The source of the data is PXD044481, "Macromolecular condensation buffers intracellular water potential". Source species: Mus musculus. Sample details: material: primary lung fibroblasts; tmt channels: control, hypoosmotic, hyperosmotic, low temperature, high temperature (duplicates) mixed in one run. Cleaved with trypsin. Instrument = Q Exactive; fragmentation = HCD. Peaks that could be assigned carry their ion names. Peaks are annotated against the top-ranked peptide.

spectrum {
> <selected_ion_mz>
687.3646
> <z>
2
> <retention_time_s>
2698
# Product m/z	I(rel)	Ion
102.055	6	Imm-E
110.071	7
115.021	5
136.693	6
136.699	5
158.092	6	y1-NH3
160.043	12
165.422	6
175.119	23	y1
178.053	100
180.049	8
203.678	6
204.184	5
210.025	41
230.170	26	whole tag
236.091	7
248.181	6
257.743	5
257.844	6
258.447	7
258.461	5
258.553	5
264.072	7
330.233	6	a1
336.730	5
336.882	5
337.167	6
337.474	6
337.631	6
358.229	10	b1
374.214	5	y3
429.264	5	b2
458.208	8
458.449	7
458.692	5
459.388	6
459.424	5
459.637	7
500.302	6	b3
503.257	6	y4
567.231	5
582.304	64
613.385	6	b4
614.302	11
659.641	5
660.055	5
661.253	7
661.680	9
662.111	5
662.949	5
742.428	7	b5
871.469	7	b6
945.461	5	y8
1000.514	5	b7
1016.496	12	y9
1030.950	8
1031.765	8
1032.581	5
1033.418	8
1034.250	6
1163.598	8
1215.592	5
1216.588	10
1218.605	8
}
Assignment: [TMT6plex]-QAALEEEQAR (0.99)
Formula: C54[13C]4H97N16[15N]O21
Precursor error: -0.2 ppm
Intensity explained: 22%
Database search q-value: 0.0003
Protein match: Phosphatidylinositol-binding clathrin assembly protein (Picalm, Q7M6Y3)
Species: Mus musculus
Neutral mass: 1372.715 Da
Residues the ladder does not order: Q8-A9